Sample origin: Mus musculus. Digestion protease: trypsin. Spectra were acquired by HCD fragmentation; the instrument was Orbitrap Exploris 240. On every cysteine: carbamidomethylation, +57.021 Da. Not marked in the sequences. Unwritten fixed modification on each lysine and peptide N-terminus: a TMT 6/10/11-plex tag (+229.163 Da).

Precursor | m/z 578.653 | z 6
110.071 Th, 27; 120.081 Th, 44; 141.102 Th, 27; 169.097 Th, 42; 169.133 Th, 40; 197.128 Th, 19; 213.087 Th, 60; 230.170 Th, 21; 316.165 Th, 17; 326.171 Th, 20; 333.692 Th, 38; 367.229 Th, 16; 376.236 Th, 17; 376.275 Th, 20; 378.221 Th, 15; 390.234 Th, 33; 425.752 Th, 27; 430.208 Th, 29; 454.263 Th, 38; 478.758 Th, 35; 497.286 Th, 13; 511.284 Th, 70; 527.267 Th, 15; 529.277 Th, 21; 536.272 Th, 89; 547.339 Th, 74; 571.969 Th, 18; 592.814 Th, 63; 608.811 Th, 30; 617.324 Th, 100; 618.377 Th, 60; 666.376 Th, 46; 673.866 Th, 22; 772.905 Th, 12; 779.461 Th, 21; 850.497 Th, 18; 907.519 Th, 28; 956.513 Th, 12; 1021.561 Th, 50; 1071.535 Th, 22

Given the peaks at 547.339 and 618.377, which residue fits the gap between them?
The peaks are 71.038 apart, matching alanine (A) with residue mass 71.037.

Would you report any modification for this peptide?
Yes, as follows: deamidation on N22.

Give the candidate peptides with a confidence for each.
HIADLAGNPDLVLPVPAFNVIN[Deamidated]GGSHAGNK
Reliability: 99%

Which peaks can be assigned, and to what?
110.071 [imm(H)]; 120.081 [imm(F)]; 141.102 [internal PA-CO]; 169.097 [internal PA]; 169.133 [internal PV-CO]; 197.128 [internal PV]; 213.087 [internal PD]; 230.170 [tag ion]; 316.165 [internal PAF]; 326.171 [internal PDL]; 333.692 [b4^2+]; 367.229 [b1]; 376.275 [y1]; 378.221 [y5^2+]; 390.234 [b5^2+]; 425.752 [b6^2+]; 430.208 [internal PAFN]; 454.263 [b7^2+]; 478.758 [y8^2+]; 511.284 [b8^2+]; 527.267 [y9-H2O^2+]; 529.277 [internal PAFNV]; 536.272 [y9^2+]; 547.339 [y3]; 592.814 [y10^2+]; 608.811 [b10-NH3^2+]; 617.324 [b10^2+]; 618.377 [y4]; 666.376 [b4]; 673.866 [b11^2+]; 772.905 [y13^2+]; 779.461 [b5]; 850.497 [b6]; 907.519 [b7]; 956.513 [y8]; 1021.561 [b8]; 1071.535 [y9]

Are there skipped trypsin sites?
None present.

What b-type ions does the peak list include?
b1, b4, b5, b6, b7, b8, b10 and b11.

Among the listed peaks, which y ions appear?
y1, y3, y4, y5, y8, y9, y10 and y13.

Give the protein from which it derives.
Beta-enolase (Eno3, P21550), residues 133 to 162.